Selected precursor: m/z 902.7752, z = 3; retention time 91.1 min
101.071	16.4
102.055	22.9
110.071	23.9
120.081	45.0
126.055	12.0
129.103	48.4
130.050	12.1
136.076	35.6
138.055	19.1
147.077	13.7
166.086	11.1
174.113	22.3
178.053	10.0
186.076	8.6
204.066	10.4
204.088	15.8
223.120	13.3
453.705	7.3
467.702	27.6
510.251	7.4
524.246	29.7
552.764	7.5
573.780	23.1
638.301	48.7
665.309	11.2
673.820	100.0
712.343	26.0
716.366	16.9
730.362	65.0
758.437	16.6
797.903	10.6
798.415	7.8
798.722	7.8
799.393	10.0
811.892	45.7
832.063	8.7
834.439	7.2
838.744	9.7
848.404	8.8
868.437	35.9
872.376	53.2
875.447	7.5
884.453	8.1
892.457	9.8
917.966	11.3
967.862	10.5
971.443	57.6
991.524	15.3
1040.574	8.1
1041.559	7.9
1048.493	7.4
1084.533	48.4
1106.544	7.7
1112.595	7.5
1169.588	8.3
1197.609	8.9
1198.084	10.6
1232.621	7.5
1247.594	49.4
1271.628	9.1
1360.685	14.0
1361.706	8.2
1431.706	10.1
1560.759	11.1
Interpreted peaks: 166.086 y1 +F, 712.343 y6, 872.376 y7 +C[Carbamidomethyl], 971.443 y8 +V, 1084.533 y9 +L, 1247.594 y10 +Y, 1360.685 y11 +L, 1431.706 y12 +A, 716.366 y12^2+, 1560.759 y13 +E, 467.702 b8^2+, 524.246 b9^2+ +L, 573.780 b10^2+ +V, 638.301 b11^2+ +E, 673.820 b12^2+ +A, 730.362 b13^2+ +L, 811.892 b14^2+ +Y, 868.437 b15^2+ +L, 917.966 b16^2+ +V, 665.309 b12-NH3^2+, 101.071 imm(Q), 102.055 imm(E), 110.071 imm(H), 120.081 imm(F), 136.076 imm(Y)
Peptide call: NQHLC[Carbamidomethyl]GSHLVEALYLVC[Carbamidomethyl]GERGFF
ID confidence: almost certain, 99%
Formula: C120H180N34O34S2; Calculated monoisotopic mass: 2705.2843 Da; Matched intensity: 66%; Cleavages seen: 11 of 22; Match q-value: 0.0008

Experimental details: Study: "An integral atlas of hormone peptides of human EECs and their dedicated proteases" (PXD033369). Taxon: Homo sapiens. The sample: genotype: CPE knockout. The analysis was done without digesting the sample with a protease. Acquisition was done on Orbitrap Exploris 480.